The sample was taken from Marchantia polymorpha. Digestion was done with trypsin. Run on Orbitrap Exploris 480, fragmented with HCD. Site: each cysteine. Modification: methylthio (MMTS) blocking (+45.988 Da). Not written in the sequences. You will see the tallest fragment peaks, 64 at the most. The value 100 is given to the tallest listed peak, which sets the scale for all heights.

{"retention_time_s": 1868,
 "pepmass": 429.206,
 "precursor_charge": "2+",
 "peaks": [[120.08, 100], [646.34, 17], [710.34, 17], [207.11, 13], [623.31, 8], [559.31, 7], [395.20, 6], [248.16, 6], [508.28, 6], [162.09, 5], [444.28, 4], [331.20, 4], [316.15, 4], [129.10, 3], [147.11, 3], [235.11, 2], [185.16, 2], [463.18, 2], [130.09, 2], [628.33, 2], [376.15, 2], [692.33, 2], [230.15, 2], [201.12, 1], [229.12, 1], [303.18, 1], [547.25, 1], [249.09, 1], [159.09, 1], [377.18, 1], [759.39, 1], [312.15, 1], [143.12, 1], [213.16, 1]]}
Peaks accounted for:
mz,ion
147.11,y1 +K
248.16,y2 +T
395.20,y3 +M[Oxidation]
508.28,y4 +I
623.31,y5 +D
312.15,y5^2+
710.34,y6 +S
235.11,b2 +FS
129.10,y1-18
130.09,y1-17
230.15,y2-18
331.20,y3-64
377.18,y3-18
444.28,y4-64
559.31,y5-64
646.34,y6-64
692.33,y6-18
207.11,a2
201.12,int DI-28
229.12,int DI
249.09,int M[Oxidation]T
316.15,int SDI
376.15,int DIM[Oxidation]
463.18,int SDIM[Oxidation]
120.08,immonium F
Ranking:
1. FSDIM[Oxidation]TK: almost certain, 99%
Formula: C37H60N8O13S
Calculated monoisotopic mass: 856.4001 Da
Backbone bonds with an ion: 6 of 6
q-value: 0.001
Protein: Elongation factor 1-alpha (AXG93_3242s1050, A0A176WIL5)
Location: 360-366
Protein's organism: Marchantia polymorpha
Residues whose order the peaks leave open: none